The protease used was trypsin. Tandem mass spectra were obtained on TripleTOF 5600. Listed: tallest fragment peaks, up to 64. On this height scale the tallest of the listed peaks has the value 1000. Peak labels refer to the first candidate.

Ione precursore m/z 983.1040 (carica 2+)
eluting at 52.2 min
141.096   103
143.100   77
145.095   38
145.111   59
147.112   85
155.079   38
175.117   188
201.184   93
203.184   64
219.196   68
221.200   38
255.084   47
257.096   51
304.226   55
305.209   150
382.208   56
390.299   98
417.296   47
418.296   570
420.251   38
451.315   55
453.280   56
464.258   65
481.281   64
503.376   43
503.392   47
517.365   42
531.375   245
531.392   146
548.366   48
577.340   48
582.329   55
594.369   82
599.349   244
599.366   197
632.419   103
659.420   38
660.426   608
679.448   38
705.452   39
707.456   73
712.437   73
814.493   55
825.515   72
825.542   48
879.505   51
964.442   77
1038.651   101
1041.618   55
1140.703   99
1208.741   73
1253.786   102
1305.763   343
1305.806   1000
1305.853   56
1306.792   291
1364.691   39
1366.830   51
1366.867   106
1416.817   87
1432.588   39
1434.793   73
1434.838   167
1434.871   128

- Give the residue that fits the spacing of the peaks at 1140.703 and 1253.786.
  The separation is 113.083, consistent with leucine or isoleucine (L/I) at residue mass 113.084.

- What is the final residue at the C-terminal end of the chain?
  R = arginine.

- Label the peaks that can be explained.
  175.117 [y1] | 382.208 [internal PGLN] | 390.299 [a1] | 418.296 [b1] | 481.281 [internal PGLNV] | 503.392 [a2] | 531.375 [b2] | 582.329 [y5-NH3] | 599.349 [y5] | 632.419 [a3] | 660.426 [b3] | 712.437 [y6] | 814.493 [b5] | 825.515 [y7] | 1038.651 [y9] | 1041.618 [b7] | 1140.703 [b8] | 1208.741 [y11] | 1253.786 [b9] | 1305.806 [y12] | 1366.867 [b10] | 1416.817 [y13-H2O] | 1434.838 [y13]

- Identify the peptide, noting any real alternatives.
  1. (itraq8)-ILEPGLNVLIPVLDR: near certain

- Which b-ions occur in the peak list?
  b1, b2, b3, b5, b7, b8, b9 and b10.

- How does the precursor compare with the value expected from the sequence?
  By calculation the m/z is 983.1061, which means an error of -2.2 ppm.

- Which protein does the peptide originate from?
  Stomatin-like protein 2, mitochondrial (Stoml2, Q99JB2), residues 58 to 72.

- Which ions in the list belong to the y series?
  y1, y5, y6, y7, y9, y11, y12 and y13.